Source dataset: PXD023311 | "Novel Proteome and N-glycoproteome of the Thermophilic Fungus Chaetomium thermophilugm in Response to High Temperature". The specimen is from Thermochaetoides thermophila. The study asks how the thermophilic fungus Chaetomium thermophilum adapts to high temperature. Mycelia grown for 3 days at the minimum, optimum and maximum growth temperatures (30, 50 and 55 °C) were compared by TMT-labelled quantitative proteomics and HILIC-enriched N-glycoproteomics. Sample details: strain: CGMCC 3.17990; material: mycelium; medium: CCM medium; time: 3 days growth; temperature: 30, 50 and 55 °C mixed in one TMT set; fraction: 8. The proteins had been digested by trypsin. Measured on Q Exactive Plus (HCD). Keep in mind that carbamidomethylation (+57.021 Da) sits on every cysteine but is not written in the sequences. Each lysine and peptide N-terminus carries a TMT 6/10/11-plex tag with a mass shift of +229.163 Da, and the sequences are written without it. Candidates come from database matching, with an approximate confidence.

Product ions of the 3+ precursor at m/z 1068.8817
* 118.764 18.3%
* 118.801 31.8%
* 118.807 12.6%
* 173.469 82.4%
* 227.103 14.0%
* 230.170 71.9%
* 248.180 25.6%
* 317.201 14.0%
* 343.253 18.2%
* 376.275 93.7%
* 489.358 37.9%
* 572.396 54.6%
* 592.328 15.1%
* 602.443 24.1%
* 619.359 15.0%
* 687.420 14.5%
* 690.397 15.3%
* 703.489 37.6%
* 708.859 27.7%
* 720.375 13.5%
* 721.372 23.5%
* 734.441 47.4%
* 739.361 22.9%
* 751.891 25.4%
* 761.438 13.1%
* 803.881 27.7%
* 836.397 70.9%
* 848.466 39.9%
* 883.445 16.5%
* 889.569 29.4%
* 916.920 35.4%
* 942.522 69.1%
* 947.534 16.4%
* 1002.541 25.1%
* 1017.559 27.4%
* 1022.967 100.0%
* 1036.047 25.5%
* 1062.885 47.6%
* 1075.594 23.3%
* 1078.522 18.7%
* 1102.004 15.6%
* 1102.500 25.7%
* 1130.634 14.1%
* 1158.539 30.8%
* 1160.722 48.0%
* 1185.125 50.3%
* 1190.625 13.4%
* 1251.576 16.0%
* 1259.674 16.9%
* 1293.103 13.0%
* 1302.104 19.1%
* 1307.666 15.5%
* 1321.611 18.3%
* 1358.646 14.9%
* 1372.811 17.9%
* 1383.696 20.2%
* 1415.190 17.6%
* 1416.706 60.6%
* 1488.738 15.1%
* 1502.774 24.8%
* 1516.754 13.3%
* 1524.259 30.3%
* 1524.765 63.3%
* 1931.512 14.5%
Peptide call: SFQEDIEQDREPEPDSALWTLLK
ID confidence: 0.99
Modified residues: only the fixed ones
Molecular formula: C137[13C]8H224N32[15N]2O47
Precursor error: -5.0 ppm
Backbone bonds with an ion: 16 of 22
Measured neutral mass: 3203.623 Da
Ions assigned: internal EP = 227.103; tag ion = 230.170; b1 = 317.201; y1 = 376.275; y2 = 489.358; b3 = 592.328; y3 = 602.443; y4 = 703.489; b4 = 721.372; b10^2 = 739.361; b11^2 = 803.881; b5 = 836.397; y5 = 889.569; b13^2 = 916.920; y14^2 = 942.522; b15^2 = 1022.967; precursor-H2O^3 = 1062.885; b7 = 1078.522; b17^2 = 1102.004; b17^2 isotope = 1102.500; b18^2 = 1158.539; y8 = 1160.722; y18^2 = 1185.125; b19^2 = 1251.576; b20-H2O^2 = 1293.103; b20^2 = 1302.104; b9 = 1321.611; b21^2 = 1358.646; y10 = 1372.811; b22^2 = 1415.190